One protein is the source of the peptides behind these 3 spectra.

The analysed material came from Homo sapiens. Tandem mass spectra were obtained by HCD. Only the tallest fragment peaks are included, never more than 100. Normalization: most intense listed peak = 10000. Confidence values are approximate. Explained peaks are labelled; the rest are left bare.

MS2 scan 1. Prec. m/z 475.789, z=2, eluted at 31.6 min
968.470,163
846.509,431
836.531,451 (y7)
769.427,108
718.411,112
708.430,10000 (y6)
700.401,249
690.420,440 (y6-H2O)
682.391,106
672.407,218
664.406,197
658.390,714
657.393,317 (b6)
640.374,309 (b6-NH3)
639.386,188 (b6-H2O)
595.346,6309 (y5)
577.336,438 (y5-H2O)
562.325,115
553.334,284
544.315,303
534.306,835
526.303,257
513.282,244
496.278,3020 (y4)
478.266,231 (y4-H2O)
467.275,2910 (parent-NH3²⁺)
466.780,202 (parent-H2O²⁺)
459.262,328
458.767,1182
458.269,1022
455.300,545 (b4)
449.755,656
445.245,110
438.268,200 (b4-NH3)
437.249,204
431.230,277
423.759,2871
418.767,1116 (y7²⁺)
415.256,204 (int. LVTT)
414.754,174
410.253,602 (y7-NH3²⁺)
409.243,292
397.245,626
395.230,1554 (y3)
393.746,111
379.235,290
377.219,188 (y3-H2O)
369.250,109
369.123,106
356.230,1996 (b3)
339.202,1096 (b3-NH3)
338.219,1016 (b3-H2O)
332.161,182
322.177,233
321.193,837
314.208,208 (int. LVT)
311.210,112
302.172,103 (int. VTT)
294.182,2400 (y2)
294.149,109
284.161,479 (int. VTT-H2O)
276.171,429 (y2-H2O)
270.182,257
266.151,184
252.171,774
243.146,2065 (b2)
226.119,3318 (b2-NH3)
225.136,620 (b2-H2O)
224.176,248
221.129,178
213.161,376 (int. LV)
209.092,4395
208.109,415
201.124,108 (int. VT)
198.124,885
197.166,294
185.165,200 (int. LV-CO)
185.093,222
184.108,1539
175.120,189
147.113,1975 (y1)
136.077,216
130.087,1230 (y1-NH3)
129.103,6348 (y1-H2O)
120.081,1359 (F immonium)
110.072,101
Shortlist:
1) NKLVTTFK (confidence 99%)

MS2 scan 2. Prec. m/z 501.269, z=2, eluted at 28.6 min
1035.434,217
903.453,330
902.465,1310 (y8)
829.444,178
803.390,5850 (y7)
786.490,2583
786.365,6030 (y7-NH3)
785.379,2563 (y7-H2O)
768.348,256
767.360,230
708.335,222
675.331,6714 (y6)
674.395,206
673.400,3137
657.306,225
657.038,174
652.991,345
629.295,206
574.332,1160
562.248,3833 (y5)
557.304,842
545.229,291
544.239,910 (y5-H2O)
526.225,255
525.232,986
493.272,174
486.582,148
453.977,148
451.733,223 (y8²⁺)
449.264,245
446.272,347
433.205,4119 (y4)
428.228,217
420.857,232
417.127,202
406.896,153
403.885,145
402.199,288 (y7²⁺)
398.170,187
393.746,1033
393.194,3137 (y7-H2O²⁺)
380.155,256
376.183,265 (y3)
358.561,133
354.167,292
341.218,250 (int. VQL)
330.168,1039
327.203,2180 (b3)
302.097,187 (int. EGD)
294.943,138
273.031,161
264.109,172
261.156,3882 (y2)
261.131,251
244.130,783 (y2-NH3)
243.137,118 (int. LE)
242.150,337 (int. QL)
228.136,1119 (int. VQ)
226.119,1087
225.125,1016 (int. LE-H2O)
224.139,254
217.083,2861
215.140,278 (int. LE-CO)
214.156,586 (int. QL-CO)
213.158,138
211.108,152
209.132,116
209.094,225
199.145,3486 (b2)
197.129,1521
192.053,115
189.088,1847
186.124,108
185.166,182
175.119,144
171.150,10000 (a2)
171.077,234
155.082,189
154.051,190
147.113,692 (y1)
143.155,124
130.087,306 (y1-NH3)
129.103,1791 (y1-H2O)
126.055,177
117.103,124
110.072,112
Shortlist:
1) VVQLEGDNK (confidence 99%)

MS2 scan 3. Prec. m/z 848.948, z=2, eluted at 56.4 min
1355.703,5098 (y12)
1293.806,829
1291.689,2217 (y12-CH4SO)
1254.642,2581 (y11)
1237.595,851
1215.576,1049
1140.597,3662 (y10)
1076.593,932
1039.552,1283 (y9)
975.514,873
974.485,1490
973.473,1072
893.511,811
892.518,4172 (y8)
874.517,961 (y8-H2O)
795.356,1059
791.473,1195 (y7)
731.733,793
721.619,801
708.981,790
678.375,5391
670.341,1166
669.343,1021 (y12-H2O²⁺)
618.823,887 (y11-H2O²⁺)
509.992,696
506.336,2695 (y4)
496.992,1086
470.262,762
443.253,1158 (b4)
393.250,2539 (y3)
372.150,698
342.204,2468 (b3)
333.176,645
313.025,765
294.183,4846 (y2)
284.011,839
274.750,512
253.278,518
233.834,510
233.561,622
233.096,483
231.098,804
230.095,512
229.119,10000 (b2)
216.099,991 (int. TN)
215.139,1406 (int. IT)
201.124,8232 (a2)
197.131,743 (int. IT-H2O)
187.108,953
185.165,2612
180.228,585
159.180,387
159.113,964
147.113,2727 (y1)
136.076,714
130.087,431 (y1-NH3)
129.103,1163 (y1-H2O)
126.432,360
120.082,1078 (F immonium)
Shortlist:
1) DIITNTM[+15.9949]TLGDIVFK (confidence 99%)

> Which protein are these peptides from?
Fatty acid-binding protein, liver (FABP1, P07148).

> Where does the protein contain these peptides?
VVQLEGDNK (82-90), NKLVTTFK (89-96), DIITNTMTLGDIVFK (107-121).

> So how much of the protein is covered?
They cover 24% of the protein, 30 of its 127 residues.